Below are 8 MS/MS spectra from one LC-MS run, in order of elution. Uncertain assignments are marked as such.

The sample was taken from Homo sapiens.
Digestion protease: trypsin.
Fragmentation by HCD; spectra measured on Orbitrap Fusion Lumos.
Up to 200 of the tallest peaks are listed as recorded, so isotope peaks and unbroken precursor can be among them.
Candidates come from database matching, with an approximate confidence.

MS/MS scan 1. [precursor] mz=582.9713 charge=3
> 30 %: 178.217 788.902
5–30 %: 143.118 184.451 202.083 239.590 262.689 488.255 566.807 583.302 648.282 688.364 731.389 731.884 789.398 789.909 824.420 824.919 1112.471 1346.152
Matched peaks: y9^2+ = 566.807 | y11^2+ = 731.389 | y12^2+ = 788.902 | y13^2+ = 824.420 | a2 = 143.118 | y11^2+ iso1 = 731.884 | y12^2+ iso1 = 789.398 | y13^2+ iso1 = 824.919
Leading candidate: VADSK[GG]TLLESERER
Reliability: 90%
Calculated monoisotopic mass: 1745.8908 Da | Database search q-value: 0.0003

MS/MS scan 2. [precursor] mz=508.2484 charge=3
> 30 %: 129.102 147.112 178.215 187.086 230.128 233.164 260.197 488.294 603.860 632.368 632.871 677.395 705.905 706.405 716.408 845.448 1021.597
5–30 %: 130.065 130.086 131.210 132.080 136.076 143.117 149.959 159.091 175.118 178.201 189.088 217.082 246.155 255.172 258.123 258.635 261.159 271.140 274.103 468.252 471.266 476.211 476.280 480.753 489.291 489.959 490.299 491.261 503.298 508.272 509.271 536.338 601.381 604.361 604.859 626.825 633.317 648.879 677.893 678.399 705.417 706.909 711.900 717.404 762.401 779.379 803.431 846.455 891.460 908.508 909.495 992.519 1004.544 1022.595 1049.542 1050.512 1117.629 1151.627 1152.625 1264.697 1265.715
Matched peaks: y1 = 175.118 | y2 = 246.155 | y3 = 488.294 | y4 = 601.381 | y5 = 716.408 | y6 = 845.448 | y7 = 992.519 | y8 = 1049.542 | y10^2+ = 633.317 | b2 = 258.123 | y3-17 = 471.266 | a2 = 230.128 | internal-TDG = 274.103 | imm. W = 159.091 | y6 iso1 = 846.455
Leading candidate: AWTDGFEDIK[GG]AR
Reliability: 99%
Calculated monoisotopic mass: 1521.7212 Da | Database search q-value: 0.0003

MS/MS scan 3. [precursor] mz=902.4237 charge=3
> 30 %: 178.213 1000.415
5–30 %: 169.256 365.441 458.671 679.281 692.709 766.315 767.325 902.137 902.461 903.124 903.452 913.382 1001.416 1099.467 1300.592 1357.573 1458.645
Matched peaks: y6 = 679.281 | y7 = 766.315 | y8 = 913.382 | y9 = 1000.415 | y13 = 1357.573 | y7 iso1 = 767.325 | y9 iso1 = 1001.416
Leading candidate: SSISK[GG]QNLFQTGSNVSFSC[Carbamidomethyl]GGETR
Reliability: 90%
Calculated monoisotopic mass: 2704.2511 Da | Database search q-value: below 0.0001

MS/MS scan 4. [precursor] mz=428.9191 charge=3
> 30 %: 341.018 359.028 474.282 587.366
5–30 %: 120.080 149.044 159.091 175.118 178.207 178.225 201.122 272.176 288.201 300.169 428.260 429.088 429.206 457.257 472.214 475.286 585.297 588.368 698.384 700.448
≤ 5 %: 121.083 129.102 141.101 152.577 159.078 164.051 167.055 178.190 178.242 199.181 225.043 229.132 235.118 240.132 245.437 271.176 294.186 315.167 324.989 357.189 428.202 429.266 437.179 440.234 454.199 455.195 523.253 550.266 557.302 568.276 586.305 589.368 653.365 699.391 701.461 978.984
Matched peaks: y1 = 175.118 | y2 = 288.201 | y3 = 474.282 | y4 = 587.366 | y4^2+ = 294.186 | y5 = 700.448 | b2 = 357.189 | b3 = 472.214 | b4 = 585.297 | b5 = 698.384 | y2-17 = 271.176 | y3-17 = 457.257 | y3-17^2+ = 229.132 | b3-18 = 454.199 | b4-17 = 568.276 | a4 = 557.302 | internal-IW-28 = 272.176 | internal-IW = 300.169 | imm. W = 159.091 | y3 iso1 = 475.286 | b4 iso1 = 586.305 | y4 iso1 = 588.368 | y4 iso2 = 589.368 | b5 iso1 = 699.391
Leading candidate: K[GG]NDLIIWIR
Reliability: 99%
Calculated monoisotopic mass: 1283.7350 Da | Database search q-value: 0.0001

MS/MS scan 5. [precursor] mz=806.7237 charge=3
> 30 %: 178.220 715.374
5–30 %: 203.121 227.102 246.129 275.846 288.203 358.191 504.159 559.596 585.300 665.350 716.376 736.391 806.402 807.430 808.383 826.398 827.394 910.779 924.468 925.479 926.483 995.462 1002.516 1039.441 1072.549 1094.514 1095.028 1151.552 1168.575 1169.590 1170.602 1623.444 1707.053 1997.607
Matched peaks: y2 = 288.203 | y7 = 715.374 | y7^2+ = 358.191 | y18^2+ = 1094.514 | y19-17^2+ = 1151.552 | a2 = 203.121 | y7 iso1 = 716.376
Leading candidate: VMTVSFHK[GG]YGEYFPGTGDLR
Reliability: 60%

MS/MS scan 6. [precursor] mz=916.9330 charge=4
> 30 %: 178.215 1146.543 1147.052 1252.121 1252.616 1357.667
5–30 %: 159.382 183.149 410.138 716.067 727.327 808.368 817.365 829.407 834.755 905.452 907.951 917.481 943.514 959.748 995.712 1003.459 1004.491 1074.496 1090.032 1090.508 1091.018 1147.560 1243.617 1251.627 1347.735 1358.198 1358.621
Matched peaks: y7 = 817.365 | y9 = 1003.459 | y10 = 1074.496 | y14^2+ = 829.407 | y20^2+ = 1146.543 | y22^2+ = 1251.627 | y22^3+ = 834.755 | b3 = 410.138 | y20^2+ iso1 = 1147.052 | y20^2+ iso2 = 1147.560 | y22^2+ iso1 = 1252.121 | y22^2+ iso2 = 1252.616
Leading candidate: MYDLNSNNPNPIISYDGVNK[GG]NIASVGFHEDGR
Reliability: 90%
Calculated monoisotopic mass: 3663.7012 Da | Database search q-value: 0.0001

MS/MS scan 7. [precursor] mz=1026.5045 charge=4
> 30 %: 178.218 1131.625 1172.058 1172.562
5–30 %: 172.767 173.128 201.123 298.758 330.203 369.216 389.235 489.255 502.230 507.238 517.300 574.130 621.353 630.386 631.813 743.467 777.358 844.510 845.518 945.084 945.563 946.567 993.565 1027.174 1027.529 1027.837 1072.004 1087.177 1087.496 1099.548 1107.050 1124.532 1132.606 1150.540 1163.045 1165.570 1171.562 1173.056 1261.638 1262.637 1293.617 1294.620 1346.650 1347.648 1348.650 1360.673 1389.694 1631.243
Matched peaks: y3 = 389.235 | y4 = 517.300 | y5 = 630.386 | y6 = 743.467 | y7 = 844.510 | y8 = 945.563 | y10 = 1131.625 | y12 = 1389.694 | b2 = 201.123 | b18^2+ = 1107.050 | b19^2+ = 1171.562 | b21^2+ = 1293.617 | b27^3+ = 1087.177 | b4-18 = 369.216 | b19-17^2+ = 1163.045 | a2 = 173.128 | internal-EPFQ = 502.230 | y7 iso1 = 845.518 | y8 iso1 = 946.567 | b19^2+ iso1 = 1172.058 | b19^2+ iso2 = 1172.562 | b19^2+ iso3 = 1173.056
Leading candidate: SISVC[Carbamidomethyl]QK[GG]ELNTLC[Carbamidomethyl]SELHVEPFQEEGETTILQLEK
Reliability: 90%
Calculated monoisotopic mass: 4101.9875 Da | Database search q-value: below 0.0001

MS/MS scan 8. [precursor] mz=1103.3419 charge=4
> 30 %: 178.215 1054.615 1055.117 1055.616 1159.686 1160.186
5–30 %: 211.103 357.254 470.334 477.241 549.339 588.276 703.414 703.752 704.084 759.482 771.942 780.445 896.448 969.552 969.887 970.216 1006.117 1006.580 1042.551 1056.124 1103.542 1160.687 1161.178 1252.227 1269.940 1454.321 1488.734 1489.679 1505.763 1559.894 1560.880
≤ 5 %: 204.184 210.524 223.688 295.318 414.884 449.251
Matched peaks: y3 = 357.254 | y4 = 470.334 | y14 = 1559.894 | y14^2+ = 780.445 | y19^2+ = 1054.615 | y19^3+ = 703.414 | y21^2+ = 1159.686 | y23^2+ = 1252.227 | y14-17^2+ = 771.942 | internal-PPLQI = 549.339 | internal-PFGTGQ = 588.276 | y19^3+ iso1 = 703.752 | y19^3+ iso2 = 704.084 | y19^2+ iso1 = 1055.117 | y19^2+ iso2 = 1055.616 | y19^2+ iso3 = 1056.124 | y21^2+ iso1 = 1160.186 | y21^2+ iso2 = 1160.687
Leading candidate: QVDK[GG]LSSSFGNLDPFGTGQPLPPLQIPQQTAQHSIVLPLK
Reliability: 60%